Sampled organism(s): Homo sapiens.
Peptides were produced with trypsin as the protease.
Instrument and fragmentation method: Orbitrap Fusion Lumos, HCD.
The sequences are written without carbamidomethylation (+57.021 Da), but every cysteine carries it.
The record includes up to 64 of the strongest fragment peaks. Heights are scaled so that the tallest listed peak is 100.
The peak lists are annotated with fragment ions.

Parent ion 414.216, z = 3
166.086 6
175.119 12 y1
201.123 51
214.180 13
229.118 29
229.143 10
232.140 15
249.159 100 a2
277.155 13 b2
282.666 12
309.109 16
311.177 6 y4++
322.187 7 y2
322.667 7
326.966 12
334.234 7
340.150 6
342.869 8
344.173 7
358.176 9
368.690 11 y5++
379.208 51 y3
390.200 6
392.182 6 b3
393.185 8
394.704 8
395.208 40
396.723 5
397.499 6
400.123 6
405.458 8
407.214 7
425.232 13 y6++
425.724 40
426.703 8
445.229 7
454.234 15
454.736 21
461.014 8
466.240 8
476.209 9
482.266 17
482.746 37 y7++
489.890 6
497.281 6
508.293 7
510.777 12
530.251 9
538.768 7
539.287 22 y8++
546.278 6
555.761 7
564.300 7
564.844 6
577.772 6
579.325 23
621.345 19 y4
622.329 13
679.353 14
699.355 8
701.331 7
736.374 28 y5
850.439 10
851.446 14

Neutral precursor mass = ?
1239.626 Da, where the mass equals 3 times (m/z − 1.00728).

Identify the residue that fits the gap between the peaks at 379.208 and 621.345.
The step is 242.137; lysine (K) with a diglycine remnant of ubiquitin has residue mass 242.138 and matches it.

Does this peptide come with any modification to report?
Yes. Present: a diglycine remnant of ubiquitin on K6.

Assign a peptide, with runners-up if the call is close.
YIDLDK(gg)GFR, probability 0.99